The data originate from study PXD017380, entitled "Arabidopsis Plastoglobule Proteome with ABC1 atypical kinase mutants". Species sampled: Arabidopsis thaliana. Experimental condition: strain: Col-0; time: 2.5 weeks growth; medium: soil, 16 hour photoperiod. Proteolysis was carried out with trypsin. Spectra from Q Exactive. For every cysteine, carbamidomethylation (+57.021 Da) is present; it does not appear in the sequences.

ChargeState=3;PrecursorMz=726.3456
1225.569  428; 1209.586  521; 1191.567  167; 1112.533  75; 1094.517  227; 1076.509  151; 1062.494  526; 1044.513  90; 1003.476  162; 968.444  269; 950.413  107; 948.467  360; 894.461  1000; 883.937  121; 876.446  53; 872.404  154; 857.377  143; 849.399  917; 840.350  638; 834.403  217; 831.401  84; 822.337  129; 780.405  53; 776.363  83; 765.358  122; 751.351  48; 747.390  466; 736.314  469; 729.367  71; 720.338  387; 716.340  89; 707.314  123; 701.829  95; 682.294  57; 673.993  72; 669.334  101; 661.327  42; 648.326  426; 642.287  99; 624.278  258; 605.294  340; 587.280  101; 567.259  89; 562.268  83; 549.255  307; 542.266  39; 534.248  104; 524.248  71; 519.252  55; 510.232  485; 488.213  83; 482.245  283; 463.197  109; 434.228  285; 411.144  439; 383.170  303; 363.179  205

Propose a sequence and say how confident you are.
ASDHVNTDKPW(diox)FVVDATDK
Match probability: 0.90
Runners-up: n/a

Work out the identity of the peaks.
434.228 -> y4 | 549.255 -> y5 | 648.326 -> y6 | 747.390 -> y7 | 894.461 -> y8 | 1112.533 -> y9 | 1209.586 -> y10 | 605.294 -> y10^2 | 669.334 -> y11^2 | 834.403 -> y14^2 | 883.937 -> y15^2 | 510.232 -> b5 | 624.278 -> b6 | 840.350 -> b8 | 968.444 -> b9 | 642.287 -> b11^2 | 765.358 -> b13^2 | 872.404 -> b15^2 | 876.446 -> y8-H2O | 1094.517 -> y9-H2O | 1191.567 -> y10-H2O | 707.314 -> b7-H2O | 822.337 -> b8-H2O | 524.248 -> b10-H2O^2 | 720.338 -> parent-H2O^3 | 463.197 -> internal PW(diox)F | 562.268 -> internal PW(diox)FV | 776.363 -> internal PW(diox)FVVD